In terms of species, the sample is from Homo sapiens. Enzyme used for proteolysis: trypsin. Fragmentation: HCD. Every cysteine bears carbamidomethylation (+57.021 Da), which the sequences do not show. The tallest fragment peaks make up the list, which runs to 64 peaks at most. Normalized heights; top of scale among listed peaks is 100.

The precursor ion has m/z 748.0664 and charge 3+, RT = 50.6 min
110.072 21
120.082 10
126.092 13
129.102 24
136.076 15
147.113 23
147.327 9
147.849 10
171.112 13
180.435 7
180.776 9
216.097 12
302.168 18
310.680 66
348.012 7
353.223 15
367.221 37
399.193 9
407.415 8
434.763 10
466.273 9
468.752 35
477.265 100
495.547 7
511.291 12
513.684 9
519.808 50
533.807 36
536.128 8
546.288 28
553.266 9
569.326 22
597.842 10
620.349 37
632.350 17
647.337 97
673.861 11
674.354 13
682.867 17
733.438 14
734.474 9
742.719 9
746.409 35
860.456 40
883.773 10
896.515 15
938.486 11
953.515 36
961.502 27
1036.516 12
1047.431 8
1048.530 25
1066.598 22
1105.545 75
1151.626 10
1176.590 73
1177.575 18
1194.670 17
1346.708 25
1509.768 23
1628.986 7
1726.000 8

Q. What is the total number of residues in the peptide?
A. Residue count: 22.

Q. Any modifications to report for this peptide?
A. Yes. What should be reported: acetylation on the N-terminus.

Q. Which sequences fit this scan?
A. [Acetyl]-KAGIAHLYGIAGSTNVTGDQVK (99%)

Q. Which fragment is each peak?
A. 147.113 y1 | 546.288 y5 | 647.337 y6 | 746.409 y7 | 860.456 y8 | 961.502 y9 | 1048.530 y10 | 1105.545 y11 | 1176.590 y12 | 1346.708 y14 | 673.861 y14++ | 1509.768 y15 | 171.112 b1 | 620.349 b6 | 310.680 b6++ | 733.438 b7 | 367.221 b7++ | 896.515 b8 | 953.515 b9 | 477.265 b9++ | 1066.598 b10 | 533.807 b10++ | 569.326 b11++ | 1194.670 b12 | 597.842 b12++ | 129.102 y1-H2O | 466.273 b5-NH3 | 302.168 b6-NH3++ | 468.752 b9-NH3++ | 632.350 b13-H2O++ | 682.867 b14-H2O++ | 216.097 internal TN | 110.072 H immonium | 136.076 Y immonium

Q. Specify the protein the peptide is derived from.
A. Fructose-1,6-bisphosphatase 1 (FBP1, P09467), residues 51 to 72.

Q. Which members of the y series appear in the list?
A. y1, y5, y6, y7, y8, y9, y10, y11, y12, y14 and y15.